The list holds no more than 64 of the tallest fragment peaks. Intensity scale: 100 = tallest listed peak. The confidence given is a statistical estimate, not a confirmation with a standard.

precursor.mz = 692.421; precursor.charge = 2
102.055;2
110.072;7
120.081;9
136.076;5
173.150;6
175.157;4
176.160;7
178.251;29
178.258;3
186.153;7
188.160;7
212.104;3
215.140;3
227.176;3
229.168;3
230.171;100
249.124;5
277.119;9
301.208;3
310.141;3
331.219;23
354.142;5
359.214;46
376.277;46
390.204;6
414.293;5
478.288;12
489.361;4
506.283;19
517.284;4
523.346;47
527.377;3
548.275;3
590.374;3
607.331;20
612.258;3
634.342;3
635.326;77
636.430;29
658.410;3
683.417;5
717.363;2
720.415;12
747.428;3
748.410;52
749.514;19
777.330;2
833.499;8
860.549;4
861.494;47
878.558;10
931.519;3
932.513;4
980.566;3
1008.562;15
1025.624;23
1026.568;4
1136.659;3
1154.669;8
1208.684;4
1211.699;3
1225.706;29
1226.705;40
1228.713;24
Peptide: [TMT6plex]-EFELLFK[TMT6plex] (prob. 99%)
Modified residues: a TMT 6/10/11-plex tag on the N-terminus and a TMT 6/10/11-plex tag on K7
Elemental formula: C62[13C]8H108N10[15N]2O16
Organism: Desulfitobacterium hafniense
Stretches of unproven order: none
Peaks accounted for: 376.277 = y1 | 523.346 = y2 | 636.430 = y3 | 749.514 = y4 | 878.558 = y5 | 1025.624 = y6 | 359.214 = b1 | 506.283 = b2 | 635.326 = b3 | 748.410 = b4 | 861.494 = b5 | 1008.562 = b6 | 860.549 = y5-H2O | 331.219 = a1 | 478.288 = a2 | 607.331 = a3 | 720.415 = a4 | 833.499 = a5 | 980.566 = a6 | 683.417 = precursor-H2O^2+ | 227.176 = internal-LL | 249.124 = internal-FE-CO | 277.119 = internal-FE | 390.204 = internal-FEL | 102.055 = imm. E | 120.081 = imm. F | 230.171 = tag ion

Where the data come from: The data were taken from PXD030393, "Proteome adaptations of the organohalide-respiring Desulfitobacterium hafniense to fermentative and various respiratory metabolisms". Organism: Desulfitobacterium hafniense DCB-2. Conditions of this sample: strain: DCB-2; material: cells; extract: OFF-Gel peptide fraction; fraction: 02. The digest was prepared with trypsin. Tandem mass spectra were obtained on Orbitrap Fusion Lumos by means of HCD fragmentation.